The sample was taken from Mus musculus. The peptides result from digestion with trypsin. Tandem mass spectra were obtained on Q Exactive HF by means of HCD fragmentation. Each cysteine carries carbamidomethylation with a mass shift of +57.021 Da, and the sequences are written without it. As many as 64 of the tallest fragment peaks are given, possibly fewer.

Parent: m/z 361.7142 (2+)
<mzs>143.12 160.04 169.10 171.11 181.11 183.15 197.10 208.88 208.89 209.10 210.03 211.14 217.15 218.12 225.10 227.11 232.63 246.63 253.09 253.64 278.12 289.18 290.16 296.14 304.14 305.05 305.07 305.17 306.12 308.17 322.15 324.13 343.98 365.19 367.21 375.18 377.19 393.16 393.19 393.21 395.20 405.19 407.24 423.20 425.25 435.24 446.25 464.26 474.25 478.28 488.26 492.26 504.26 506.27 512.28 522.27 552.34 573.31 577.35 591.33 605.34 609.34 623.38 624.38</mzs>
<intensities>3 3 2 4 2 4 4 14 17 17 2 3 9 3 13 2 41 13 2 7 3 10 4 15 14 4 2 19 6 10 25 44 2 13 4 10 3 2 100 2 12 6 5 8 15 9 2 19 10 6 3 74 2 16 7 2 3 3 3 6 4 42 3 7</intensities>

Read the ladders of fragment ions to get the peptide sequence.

The precursor appears at m/z 361.7142 with charge 2+; its neutral mass is 721.414 Da.

y series from the C-terminal end, starting value H2O + H+ (19.018):
y2 217.15: +198.13 = a gap consistent with V + V
y4 425.25: +208.10 = maybe A + H; order not shown
y5 512.28: +87.03 = S
y6 609.34: +97.06 = P
From the last y ion to the intact peptide (MH+): 113.08 = L/I

The b-ion series, read from the N-terminus, with a start of 1.007 (one proton):
b2 211.14: +210.13 = maybe L/I + P; order not shown
b4 435.24: +224.10 = maybe H + S; order not shown
b5 506.27: +71.03 = A
b6 605.34: +99.07 = V
Whole peptide (MH+, less water) minus the last b ion: 99.07 = V

Joining the ladders at b 435.24 and y 425.25: 137.06 = H

Peptide: IPSHAVV | calculated mass: 721.412 Da. These steps cannot tell L from I.

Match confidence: 0.99
Ions assigned: 183.15 a2; 211.14 b2; 217.15 y2; 218.12 b4^2+; 253.64 b5^2+; 278.12 internal-SHA-18; 296.14 internal-SHA; 304.14 internal-PSH-18; 305.17 y6^2+; 308.17 internal-HAV; 322.15 internal-PSH; 393.19 internal-PSHA; 395.20 internal-SHAV; 407.24 y4-18; 425.25 y4; 435.24 b4; 478.28 a5; 488.26 b5-18; 492.26 internal-PSHAV; 506.27 b5; 512.28 y5; 577.35 a6; 591.33 y6-18; 605.34 b6; 609.34 y6